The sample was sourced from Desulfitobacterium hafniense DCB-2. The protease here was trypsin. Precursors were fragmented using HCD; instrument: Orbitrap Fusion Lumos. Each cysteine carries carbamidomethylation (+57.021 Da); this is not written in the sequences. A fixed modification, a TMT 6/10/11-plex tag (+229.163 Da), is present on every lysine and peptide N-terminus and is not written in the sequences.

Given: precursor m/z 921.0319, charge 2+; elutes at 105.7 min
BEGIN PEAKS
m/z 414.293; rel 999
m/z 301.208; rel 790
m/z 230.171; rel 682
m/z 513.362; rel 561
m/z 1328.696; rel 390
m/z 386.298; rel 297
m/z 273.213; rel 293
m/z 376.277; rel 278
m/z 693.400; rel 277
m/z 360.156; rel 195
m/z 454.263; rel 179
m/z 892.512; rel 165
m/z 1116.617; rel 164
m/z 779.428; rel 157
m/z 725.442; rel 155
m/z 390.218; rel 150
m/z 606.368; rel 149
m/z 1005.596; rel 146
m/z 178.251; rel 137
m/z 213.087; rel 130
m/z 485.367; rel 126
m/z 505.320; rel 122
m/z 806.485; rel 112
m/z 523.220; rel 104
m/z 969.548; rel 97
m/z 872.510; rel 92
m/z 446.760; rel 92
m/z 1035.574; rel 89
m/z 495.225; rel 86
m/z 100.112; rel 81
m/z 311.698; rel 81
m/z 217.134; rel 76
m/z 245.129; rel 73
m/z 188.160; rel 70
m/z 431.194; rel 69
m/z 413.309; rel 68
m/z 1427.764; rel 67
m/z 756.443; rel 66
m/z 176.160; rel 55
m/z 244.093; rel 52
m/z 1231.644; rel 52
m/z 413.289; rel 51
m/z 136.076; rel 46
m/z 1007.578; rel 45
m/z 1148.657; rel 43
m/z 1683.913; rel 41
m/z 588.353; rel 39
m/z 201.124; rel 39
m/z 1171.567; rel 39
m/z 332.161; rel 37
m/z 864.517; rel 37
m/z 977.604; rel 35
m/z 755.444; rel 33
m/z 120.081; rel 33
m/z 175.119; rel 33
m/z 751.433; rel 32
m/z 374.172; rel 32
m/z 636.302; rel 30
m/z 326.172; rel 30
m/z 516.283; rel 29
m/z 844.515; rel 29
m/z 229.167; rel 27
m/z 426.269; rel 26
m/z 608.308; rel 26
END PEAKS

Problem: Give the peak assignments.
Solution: 120.081 imm(F) | 136.076 imm(Y) | 201.124 int. LS | 213.087 int. PD | 230.171 whole tag | 273.213 a1 | 301.208 b1 | 360.156 int. PDF | 376.277 y1 | 386.298 a2 | 414.293 b2 | 485.367 a3 | 505.320 y2 | 513.362 b3 | 523.220 int. PDFY | 588.353 y3-H2O | 606.368 y3 | 636.302 int. PDFYL | 693.400 y4 | 725.442 b5 | 806.485 y5 | 844.515 a6 | 872.510 b6 | 969.548 y6 | 1007.578 a7 | 1035.574 b7 | 1116.617 y7 | 1148.657 b8 | 1231.644 y8 | 1328.696 y9 | 1427.764 y10

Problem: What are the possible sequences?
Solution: AIVPDFYLSTEK
Match probability: 99%

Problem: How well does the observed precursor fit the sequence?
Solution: The theoretical value, m/z 921.0267, yields a relative error of +5.7 ppm.